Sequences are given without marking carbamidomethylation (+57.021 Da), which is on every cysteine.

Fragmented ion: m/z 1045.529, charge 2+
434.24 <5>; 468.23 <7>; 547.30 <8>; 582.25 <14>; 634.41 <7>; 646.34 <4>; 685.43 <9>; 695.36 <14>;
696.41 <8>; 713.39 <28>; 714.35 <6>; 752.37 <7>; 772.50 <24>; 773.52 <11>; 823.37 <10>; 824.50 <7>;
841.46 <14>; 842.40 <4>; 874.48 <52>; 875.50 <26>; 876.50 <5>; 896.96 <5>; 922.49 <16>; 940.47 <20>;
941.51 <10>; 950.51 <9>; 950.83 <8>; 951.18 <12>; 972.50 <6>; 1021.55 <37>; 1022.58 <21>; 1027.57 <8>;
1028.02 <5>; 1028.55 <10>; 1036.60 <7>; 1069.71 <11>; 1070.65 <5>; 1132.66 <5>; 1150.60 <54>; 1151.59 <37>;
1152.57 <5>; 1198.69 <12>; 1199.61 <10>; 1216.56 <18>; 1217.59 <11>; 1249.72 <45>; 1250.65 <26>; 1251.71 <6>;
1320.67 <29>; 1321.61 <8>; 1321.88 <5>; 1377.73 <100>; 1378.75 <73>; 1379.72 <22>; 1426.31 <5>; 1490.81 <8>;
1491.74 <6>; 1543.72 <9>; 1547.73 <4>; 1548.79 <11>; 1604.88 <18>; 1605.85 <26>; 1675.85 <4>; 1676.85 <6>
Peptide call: TPESAGGIGAVEFPMVADLTK (prob. 0.99)
Calculated mass: 2089.0402 Da; Explained intensity: 78%; Protein: Thioredoxin peroxidase (BAE27_10645, A0A1E7YS80); Position in protein: 89-109; Observed mass: 2089.043 Da; Order taken from the database: T1-S4, P14-M15, A17-K21
Explained peaks:
1377.73,y13
1378.75,y13 isotope
1150.60,y10
874.48,y8
1249.72,y11
1151.59,y10 isotope
1021.55,y9
1320.67,y12
713.39,b8
1250.65,y11 isotope
875.50,y8 isotope
1022.58,y9 isotope
940.47,b11
1604.88,y16
1216.56,b13
922.49,b11-H2O
841.46,b10
582.25,b7-H2O
695.36,b8-H2O
1198.69,b13-H2O
1217.59,b13 isotope
941.51,b11 isotope
823.37,b10-H2O
1199.61,b13-H2O isotope
685.43,a8
1543.72,b16
1321.61,y12 isotope
1490.81,y14
547.30,y5
752.37,b9-H2O
468.23,b5-H2O
1036.60,p-H2O++
824.50,b10-H2O isotope
1491.74,y14 isotope
714.35,b8 isotope
1132.66,y10-H2O
1547.73,y15
646.34,y6
1675.85,y17
842.40,b10 isotope

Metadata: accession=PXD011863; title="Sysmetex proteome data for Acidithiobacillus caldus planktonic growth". Species: Acidithiobacillus caldus. Recorded for this sample: material: planktonic cells. Proteins were cut into peptides with trypsin. Analysis was carried out on LTQ Orbitrap Elite. Fragments were measured at unit resolution, so match them within 0.5 m/z.